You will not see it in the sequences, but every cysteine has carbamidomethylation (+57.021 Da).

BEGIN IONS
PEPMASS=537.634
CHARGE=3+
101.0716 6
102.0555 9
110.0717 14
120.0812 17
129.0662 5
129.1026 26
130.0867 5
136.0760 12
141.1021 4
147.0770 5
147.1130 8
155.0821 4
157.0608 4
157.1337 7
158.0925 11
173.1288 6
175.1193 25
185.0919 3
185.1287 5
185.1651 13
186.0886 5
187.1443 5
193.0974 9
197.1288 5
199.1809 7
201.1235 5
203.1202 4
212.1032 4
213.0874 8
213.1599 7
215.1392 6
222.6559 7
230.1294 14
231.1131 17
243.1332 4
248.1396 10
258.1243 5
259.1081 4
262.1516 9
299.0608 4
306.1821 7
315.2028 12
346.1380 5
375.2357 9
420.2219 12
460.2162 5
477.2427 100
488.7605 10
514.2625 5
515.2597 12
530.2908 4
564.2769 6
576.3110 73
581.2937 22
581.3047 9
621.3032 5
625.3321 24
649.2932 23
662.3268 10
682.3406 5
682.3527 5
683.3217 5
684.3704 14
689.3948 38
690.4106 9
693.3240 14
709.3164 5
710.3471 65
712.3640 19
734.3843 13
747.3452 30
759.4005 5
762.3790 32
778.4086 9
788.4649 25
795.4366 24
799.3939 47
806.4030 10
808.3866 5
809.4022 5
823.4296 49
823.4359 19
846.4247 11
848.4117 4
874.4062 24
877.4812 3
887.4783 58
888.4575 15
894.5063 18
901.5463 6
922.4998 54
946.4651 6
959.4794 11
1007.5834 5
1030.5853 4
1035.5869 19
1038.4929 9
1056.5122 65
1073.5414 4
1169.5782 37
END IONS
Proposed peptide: KSDIHEIVLVGGSTR - secure
Intensity explained: 40%
Cleavages seen: 8 of 14
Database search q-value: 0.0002
Species: Trypanosoma brucei
Observed mass: 1609.880 Da
Assignments:
102.06  imm. E
110.07  imm. H
158.09  y1-NH3
175.12  y1
420.22  y4
460.22  y5-NH3
477.24  y5
564.28  b5-NH3
576.31  y6
581.30  b5
682.35  a6
689.39  y7
693.32  b6-NH3
710.35  b6
788.46  y8
795.44  a7
806.40  b7-NH3
823.43  b7
894.51  a8
901.55  y9
922.50  b8
1007.58  a9
1030.59  y10
1035.59  b9

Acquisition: Origin (species): Trypanosoma brucei. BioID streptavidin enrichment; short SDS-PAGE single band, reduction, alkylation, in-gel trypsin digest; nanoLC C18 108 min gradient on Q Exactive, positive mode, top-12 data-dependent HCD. Conditions of this sample: material: cells; time: bloodstream form. Cleaved with trypsin. Instrument of acquisition: Q Exactive. Note that fragments of known charge are reported as if singly charged.